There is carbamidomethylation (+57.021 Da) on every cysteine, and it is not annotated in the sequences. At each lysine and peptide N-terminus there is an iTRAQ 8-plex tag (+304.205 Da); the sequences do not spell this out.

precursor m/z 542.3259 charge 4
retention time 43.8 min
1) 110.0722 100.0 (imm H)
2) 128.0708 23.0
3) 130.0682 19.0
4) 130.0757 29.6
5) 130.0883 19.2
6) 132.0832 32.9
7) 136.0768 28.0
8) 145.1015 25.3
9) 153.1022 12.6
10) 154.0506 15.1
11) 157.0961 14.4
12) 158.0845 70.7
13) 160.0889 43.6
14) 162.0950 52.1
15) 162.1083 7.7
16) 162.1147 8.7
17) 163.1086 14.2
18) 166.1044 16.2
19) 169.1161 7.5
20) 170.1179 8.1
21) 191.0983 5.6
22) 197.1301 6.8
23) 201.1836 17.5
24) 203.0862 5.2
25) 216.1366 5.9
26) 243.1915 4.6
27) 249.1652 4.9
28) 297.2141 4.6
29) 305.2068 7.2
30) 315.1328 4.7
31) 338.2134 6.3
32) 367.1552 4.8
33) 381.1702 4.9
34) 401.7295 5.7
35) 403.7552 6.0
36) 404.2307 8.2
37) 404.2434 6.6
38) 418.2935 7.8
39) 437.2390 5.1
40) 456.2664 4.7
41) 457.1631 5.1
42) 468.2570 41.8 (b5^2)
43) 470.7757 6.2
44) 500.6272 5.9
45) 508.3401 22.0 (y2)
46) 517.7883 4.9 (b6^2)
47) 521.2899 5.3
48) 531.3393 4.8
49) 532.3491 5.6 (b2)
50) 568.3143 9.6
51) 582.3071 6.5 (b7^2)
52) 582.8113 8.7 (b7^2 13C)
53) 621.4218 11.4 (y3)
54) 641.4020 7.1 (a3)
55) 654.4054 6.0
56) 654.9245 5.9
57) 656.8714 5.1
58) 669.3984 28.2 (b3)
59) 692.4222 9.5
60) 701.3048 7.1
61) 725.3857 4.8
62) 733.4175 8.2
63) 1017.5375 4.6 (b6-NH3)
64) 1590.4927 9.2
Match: NLHHEVELGVLLGK
Probability correct: 0.99
Also possible: none found
Modifications: only the fixed ones
Chemical formula: C84[13C]14H164N26[15N]2O26
Calculated mass: 2165.2782 Da
Error: -1.7 ppm
Intensity explained: 27%
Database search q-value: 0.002
Protein: Oxaloacetate tautomerase FAHD1, mitochondrial (Fahd1, Q8R0F8)
Observed mass: 2165.274 Da
Order not fixed by the main ion series: N1-L2, H4-E5, L8-L11, G13-K14

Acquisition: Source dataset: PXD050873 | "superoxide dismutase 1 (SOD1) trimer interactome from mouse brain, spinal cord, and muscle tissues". Sampled organism(s): Mus musculus. Experimental condition: genotype: wild type; material: skeletal muscle; extract: bead-bound proteins from SOD1 pull-down. Protease used: trypsin. Instrument used: 5800 TOF/TOF.